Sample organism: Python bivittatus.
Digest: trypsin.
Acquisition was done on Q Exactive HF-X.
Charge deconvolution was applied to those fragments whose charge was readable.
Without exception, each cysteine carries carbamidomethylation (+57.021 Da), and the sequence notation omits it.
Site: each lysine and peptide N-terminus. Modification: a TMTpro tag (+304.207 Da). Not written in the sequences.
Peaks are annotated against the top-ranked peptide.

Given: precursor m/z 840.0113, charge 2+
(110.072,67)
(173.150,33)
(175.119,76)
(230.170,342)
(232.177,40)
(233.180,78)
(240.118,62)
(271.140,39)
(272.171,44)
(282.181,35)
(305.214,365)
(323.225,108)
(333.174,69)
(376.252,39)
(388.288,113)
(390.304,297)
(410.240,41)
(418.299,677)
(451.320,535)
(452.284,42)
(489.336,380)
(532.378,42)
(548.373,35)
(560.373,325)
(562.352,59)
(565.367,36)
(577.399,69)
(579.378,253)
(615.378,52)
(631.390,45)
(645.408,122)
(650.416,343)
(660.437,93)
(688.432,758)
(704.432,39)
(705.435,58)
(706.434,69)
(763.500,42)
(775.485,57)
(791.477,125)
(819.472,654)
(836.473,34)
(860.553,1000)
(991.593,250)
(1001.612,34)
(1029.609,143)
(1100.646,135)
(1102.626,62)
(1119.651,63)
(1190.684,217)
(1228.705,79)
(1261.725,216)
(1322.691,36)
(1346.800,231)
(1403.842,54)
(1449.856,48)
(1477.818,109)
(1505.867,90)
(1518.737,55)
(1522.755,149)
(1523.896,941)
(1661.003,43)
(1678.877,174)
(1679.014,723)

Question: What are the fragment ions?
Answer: y(5) at 860.553 | b(4) at 688.432 | p at 1679.014 | b(1) at 418.299 | b(5) at 819.472 | y(1) at 451.320 | b(2) at 489.336 | intact tag at 305.214 | y(3) at 650.416 | b(3) at 560.373 | a(1) at 390.304 | y(2) at 579.378 | y(6) at 991.593 | y(8) at 1190.684 | y(9) at 1261.725 | b(7) at 1029.609 | b(8) at 1100.646 | a(5) at 791.477 | a(4) at 660.437 | b(9) at 1228.705 | y(7) at 1119.651 | y(7)-NH3 at 1102.626 | y(2)-NH3 at 562.352 | y(4) at 763.500 | a(3) at 532.378 | internal PLAQ at 410.240 | internal AAQ at 271.140 | internal PLA at 282.181 | a(7) at 1001.612

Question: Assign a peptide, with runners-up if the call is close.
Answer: IAAQMPLAQK
Match confidence: 99%
Also possible: n/a

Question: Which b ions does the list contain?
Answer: b1, b2, b3, b4, b5, b7, b8 and b9.

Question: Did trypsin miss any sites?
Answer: No missed cleavages.